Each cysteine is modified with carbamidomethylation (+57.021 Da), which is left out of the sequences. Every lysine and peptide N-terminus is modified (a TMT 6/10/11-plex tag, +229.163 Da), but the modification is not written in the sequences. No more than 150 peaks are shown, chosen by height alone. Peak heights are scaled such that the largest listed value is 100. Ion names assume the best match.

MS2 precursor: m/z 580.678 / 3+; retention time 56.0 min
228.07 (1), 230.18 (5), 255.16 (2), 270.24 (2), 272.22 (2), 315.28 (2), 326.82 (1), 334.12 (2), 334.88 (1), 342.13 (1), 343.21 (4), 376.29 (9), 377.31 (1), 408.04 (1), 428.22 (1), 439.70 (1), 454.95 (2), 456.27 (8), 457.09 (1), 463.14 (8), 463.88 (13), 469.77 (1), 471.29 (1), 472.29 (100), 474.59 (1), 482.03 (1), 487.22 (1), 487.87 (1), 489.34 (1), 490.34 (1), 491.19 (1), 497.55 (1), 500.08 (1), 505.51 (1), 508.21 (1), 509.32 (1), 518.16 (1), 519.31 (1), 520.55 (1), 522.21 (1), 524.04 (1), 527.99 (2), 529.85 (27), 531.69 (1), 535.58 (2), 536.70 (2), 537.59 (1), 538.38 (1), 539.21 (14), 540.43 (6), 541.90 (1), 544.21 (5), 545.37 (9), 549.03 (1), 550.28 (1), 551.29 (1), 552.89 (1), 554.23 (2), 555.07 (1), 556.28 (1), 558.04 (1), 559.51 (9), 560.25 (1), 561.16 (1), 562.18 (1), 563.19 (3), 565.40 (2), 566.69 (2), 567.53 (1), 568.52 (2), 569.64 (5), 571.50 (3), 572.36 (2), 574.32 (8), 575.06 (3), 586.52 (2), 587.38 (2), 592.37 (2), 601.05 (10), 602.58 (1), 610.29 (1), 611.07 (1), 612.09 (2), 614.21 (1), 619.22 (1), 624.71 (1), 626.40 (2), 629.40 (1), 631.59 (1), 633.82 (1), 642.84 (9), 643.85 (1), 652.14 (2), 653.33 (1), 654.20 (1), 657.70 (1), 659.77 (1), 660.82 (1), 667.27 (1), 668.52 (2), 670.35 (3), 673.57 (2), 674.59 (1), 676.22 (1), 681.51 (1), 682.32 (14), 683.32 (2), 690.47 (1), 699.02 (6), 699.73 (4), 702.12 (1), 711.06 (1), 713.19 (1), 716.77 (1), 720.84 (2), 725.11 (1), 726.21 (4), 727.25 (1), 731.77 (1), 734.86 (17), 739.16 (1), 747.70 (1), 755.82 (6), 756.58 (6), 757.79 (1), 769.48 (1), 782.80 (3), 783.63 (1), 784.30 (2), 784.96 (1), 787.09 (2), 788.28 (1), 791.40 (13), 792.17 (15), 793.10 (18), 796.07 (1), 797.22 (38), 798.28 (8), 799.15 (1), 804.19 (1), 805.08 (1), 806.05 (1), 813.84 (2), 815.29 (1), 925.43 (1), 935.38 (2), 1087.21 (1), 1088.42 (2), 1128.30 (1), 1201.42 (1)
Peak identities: y2 +PR = 272.22, y5^2 +QWK = 472.29, y6^2 +D = 529.85, y8^2 +PE = 642.84, b1 +L = 343.21, b2 +L = 456.27, b4 +PE = 682.32, b8^2 = 734.86, b5 or y4-H2O = 797.22, b2 M+1 = 457.09, b4 M+1 = 683.32
Call: LLPEDQWKPR
Match confidence: 0.99
Monoisotopic mass: 1739.0136 Da
Share of listed intensity explained: 41%
Bonds covered: 5 of 9
Neutral mass: 1739.012 Da
Order not fixed by the main ion series: P3-E4, Q6-K8, P9-R10

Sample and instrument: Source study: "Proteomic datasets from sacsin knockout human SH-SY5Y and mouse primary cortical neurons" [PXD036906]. Sample: Mus musculus. Enzyme: trypsin. Precursors were fragmented using CID. The fragment scans are low resolution (about ±0.5 m/z).